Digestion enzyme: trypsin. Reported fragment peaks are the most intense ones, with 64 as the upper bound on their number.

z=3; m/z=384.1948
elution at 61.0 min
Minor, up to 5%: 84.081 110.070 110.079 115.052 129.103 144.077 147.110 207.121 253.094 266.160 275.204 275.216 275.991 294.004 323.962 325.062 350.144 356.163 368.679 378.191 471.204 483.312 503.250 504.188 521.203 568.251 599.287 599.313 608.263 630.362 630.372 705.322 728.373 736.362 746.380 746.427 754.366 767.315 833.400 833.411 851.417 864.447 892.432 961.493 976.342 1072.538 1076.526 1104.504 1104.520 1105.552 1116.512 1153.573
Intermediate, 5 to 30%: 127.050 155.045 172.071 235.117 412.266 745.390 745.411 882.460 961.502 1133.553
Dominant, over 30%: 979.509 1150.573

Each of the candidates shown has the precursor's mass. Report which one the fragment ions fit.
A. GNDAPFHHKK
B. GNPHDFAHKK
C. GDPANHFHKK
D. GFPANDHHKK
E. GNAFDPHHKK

B, namely GNPHDFAHKK. Matched b and y ions: 5 for A, 10 for B, 3 for C, 3 for D and 5 for E.

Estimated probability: 99%
Fragment assignments: y1 (147.110) | y2 (275.204) | y3 (412.266) | y4 (483.312) | y5 (630.372) | y6 (745.390) | y7 (882.460) | y8 (979.509) | b2 (172.071) | b5 (521.203) | y1-H2O (129.103) | y6-NH3 (728.373) | y7-H2O (864.447) | y8-H2O (961.502) | y9-NH3 (1076.526) | b2-NH3 (155.045) | b5-NH3 (504.188) | a2 (144.077) | prec-H2O+++ (378.191) | prec (1150.573) | PH-CO internal (207.121) | PH internal (235.117) | HD internal (253.094) | HK internal (266.160) | PHD internal (350.144) | PHDFA internal (568.251) | imm. K-NH3 (84.081) | imm. H (110.070)